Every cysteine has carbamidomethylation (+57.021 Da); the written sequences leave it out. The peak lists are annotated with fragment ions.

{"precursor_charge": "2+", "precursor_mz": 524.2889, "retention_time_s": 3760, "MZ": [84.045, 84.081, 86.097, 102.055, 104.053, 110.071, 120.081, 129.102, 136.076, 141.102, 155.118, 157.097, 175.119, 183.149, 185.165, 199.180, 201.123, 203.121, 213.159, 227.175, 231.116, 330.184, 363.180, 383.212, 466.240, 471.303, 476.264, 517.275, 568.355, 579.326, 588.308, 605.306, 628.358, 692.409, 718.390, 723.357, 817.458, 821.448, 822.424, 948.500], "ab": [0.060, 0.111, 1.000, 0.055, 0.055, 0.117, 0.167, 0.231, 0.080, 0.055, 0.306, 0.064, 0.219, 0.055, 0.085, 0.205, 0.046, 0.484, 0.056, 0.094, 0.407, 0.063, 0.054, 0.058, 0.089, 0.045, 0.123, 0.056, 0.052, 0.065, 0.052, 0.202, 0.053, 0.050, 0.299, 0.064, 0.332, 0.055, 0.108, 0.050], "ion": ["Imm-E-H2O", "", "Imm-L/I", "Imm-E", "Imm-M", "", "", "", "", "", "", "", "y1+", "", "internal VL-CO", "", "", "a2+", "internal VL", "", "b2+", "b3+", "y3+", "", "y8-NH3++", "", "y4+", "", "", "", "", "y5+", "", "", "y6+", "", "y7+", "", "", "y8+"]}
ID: VMVLELMGR
Assignment confidence: confident
Theoretical neutral mass: 1046.5617 Da
Error: +1.5 ppm
Share of listed intensity explained: 62%
Bonds covered: 7 of 8
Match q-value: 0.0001
Stretches of unproven order: M7-G8

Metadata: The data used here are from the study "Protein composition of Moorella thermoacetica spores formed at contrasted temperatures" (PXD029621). Source organism: Moorella thermoacetica ATCC 39073. The sample: strain: ATCC 39073; material: spores; treatment: sporulation at 55 °C; medium: meat liver agar; extract: total spore protein extract. Enzymatic digestion was performed using trypsin. The measurements used Exactive Plus as the mass spectrometer and HCD for fragmentation.